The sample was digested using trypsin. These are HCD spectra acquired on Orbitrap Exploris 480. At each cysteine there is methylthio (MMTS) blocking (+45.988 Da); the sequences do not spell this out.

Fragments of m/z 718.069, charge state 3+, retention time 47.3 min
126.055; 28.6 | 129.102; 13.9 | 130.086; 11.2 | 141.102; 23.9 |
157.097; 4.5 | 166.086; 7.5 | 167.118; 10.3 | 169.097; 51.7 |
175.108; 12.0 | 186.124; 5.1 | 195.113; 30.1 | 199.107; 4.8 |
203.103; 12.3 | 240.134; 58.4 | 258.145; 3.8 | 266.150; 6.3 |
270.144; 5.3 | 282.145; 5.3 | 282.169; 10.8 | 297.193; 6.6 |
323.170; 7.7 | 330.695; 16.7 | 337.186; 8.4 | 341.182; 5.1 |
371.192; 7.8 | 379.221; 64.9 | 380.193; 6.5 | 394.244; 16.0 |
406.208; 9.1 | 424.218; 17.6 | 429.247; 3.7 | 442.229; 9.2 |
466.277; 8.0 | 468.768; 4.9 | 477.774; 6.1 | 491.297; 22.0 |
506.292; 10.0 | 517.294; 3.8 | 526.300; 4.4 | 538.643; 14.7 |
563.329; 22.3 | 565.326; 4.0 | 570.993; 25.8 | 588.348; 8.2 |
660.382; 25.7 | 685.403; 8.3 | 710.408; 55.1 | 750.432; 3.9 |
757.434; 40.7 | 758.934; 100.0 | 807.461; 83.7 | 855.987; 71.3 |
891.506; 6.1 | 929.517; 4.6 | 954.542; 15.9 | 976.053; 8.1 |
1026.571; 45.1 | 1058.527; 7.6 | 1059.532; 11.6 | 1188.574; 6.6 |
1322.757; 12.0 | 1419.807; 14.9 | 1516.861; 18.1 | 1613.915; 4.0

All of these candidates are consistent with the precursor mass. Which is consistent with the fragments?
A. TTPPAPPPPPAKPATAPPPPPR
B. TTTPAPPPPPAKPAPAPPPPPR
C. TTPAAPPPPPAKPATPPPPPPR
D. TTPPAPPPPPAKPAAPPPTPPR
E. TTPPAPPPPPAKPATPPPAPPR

Answer C: TTPAAPPPPPAKPATPPPPPPR. Matched b and y ions per candidate: 6 for A, 6 for B, 21 for C, 1 for D and 1 for E.

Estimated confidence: 0.99
Peak assignments: 141.102 is internal PA-CO, 167.118 is internal PP-CO, 169.097 is internal PA, 175.108 is a2+, 195.113 is internal PP, 199.107 is internal TP, 203.103 is b2+, 240.134 is internal PAA, 266.150 is internal APP, 270.144 is internal TPA, 282.145 is b3-H2O+, 282.169 is y5++, 297.193 is internal PAK, 330.695 is y6++, 337.186 is internal PAAP, 341.182 is internal TPAA, 371.192 is b4+, 379.221 is y7++, 394.244 is internal PPAK, 424.218 is b5-H2O+, 442.229 is b5+, 466.277 is y4+, 491.297 is internal PPPAK, 563.329 is y5+, 588.348 is internal PPPPAK, 660.382 is y6+, 710.408 is y14++, 757.434 is y7+, 758.934 is y15++, 807.461 is y16++, 855.987 is y17++, 891.506 is y18++, 929.517 is y9+, 1026.571 is y10+, 1322.757 is y13+, 1419.807 is y14+, 1516.861 is y15+, 1613.915 is y16+